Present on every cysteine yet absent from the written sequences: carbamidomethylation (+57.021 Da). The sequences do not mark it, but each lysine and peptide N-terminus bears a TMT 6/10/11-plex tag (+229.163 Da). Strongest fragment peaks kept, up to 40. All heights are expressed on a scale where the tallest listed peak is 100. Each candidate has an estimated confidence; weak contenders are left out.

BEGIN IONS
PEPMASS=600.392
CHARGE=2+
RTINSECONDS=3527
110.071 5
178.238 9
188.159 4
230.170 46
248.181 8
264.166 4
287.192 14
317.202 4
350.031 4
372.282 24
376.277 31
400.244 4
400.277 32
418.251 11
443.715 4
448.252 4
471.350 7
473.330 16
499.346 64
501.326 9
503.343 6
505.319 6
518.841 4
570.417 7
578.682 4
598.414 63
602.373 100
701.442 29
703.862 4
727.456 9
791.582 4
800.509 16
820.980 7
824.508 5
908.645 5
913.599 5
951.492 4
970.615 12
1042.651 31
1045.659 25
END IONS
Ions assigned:
230.170: whole tag
287.192: b1
372.282: a2
376.277: y1
400.277: b2
471.350: a3
499.346: b3
505.319: y2
570.417: a4
598.414: b4
602.373: y3
701.442: y4
800.509: y5
824.508: b6
913.599: y6
Shortlist:
#1 GIVVPEK (near certain)
PTMs: only the fixed ones
Calculated mass: 1198.7691 Da
Cleavages seen: 6 of 6
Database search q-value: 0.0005
Organism: Felis catus
Observed mass: 1198.769 Da
Stretches of unproven order: none

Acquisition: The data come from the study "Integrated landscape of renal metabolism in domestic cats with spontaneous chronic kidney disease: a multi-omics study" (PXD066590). The sample under study is from Felis catus. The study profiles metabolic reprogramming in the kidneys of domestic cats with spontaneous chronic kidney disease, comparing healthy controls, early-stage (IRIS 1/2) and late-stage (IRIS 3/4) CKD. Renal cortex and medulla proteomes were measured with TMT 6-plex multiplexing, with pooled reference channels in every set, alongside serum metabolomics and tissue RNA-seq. Recorded for this sample: material: kidney medulla. The protein sample was treated with trypsin for digestion. Instrument of acquisition: Orbitrap Fusion Lumos.